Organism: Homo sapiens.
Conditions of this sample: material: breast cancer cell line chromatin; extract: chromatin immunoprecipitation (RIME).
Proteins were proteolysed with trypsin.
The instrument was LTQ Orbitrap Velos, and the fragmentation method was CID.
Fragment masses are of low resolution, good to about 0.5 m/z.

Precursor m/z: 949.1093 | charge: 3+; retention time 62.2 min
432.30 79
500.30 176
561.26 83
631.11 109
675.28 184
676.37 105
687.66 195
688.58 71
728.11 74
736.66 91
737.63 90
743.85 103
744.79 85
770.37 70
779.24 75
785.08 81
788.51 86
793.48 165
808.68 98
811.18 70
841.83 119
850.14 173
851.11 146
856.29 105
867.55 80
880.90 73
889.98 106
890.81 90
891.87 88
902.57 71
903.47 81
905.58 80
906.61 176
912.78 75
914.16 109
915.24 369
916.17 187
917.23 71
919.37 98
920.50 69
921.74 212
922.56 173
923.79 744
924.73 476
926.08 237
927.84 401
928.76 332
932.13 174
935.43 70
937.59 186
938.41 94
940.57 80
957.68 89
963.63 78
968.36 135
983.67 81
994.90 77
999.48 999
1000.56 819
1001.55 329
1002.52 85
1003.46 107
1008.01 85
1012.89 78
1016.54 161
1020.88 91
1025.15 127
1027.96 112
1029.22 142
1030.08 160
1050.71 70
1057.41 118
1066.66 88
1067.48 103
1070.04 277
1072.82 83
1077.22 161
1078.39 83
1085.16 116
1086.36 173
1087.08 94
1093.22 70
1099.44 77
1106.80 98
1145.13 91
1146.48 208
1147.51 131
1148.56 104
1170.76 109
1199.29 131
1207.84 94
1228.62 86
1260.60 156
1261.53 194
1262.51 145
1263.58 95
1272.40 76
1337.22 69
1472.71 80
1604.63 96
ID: FN[Deamidated]KDQQSAFYEILNM[Oxidation]PNLNEEQR (long shot); or FNKDQQ[Deamidated]SAFYEILNM[Oxidation]PNLNEEQR (long shot); or FNKDQ[Deamidated]QSAFYEILNM[Oxidation]PNLNEEQR (long shot)
The fragments leave the site open.
Species: Staphylococcus aureus
Interpreted peaks, assuming the first: y3+ (432.30) | y4+ (561.26) | y5+ (675.28) | y6+ (788.51) | y8+ (999.48) | y8++ (500.30) | y9+ (1146.48) | y10+ (1260.60) | y11++ (687.66) | y12++ (743.85) | y13++ (808.68) | y14++ (889.98) | y18++ (1106.80) | y19++ (1170.76) | b9+ (1067.48) | b12+ (1472.71) | b13++ (793.48) | b15++ (923.79) | b18++ (1086.36) | b20++ (1207.84) | b21++ (1272.40) | y6-H2O+ (770.37) | y14-H2O++ (880.90) | y5+ M+1 (676.37) | y9+ M+1 (1147.51)